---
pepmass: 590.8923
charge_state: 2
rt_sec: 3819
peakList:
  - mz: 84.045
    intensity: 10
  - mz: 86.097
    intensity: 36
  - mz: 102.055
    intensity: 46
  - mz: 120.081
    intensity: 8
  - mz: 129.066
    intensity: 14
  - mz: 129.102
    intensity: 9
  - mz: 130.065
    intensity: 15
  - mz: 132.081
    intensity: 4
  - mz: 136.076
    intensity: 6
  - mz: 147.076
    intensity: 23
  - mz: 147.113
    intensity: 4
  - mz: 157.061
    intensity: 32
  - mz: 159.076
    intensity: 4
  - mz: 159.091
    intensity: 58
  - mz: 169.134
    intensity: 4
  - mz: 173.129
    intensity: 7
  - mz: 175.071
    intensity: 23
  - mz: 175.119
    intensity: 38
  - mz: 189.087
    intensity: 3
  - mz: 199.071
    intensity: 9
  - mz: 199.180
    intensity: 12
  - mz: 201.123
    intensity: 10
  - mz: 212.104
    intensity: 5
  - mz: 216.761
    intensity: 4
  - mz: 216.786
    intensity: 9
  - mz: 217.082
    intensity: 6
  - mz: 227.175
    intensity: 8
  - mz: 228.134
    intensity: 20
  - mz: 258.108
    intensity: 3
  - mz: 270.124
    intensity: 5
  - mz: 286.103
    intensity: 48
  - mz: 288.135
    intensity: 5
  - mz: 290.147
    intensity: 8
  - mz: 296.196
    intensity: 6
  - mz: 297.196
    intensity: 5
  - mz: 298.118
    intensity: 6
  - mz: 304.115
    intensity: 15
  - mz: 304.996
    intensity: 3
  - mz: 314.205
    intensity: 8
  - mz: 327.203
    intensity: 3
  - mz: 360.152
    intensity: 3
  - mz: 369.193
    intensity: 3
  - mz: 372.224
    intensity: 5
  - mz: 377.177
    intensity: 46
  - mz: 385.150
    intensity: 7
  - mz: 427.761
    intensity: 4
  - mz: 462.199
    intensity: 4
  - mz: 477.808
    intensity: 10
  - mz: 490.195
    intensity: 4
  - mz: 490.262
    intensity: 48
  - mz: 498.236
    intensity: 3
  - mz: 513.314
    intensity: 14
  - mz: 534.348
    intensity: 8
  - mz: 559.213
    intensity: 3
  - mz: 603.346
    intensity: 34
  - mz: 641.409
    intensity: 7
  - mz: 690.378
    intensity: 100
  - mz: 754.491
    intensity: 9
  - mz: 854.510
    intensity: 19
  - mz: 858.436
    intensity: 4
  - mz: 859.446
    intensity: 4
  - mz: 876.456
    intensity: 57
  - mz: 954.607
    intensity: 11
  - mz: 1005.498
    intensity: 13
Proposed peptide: ILSILKPAGIR
Estimated confidence: 99%
PTMs: none; Theoretical neutral mass: 1179.7703 Da; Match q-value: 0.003; Order taken from the database: P7-I10
Fragment ions:
| m/z | ion |
|---|---|
| 175.119 | y1 |
| 513.314 | y5 |
| 641.409 | y6 |
| 754.491 | y7 |
| 954.607 | y9 |
| 477.808 | y9 2+ |
| 534.348 | y10 2+ |
| 227.175 | b2 |
| 314.205 | b3 |
| 296.196 | b3-H2O |
| 199.180 | a2 |
| 86.097 | L/I immonium |
Likely co-fragmented peptide: SSEWSLLSDR, 2+, precursor 590.29. Ions: b2 175.071, y2 290.147, b3 304.115, y3 377.177, b4 490.195, y4 490.262, y5 603.346, y6 690.378, y7 876.456, y8 1005.498

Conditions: The peptides result from digestion with trypsin. Instrument: Q Exactive HF-X, HCD.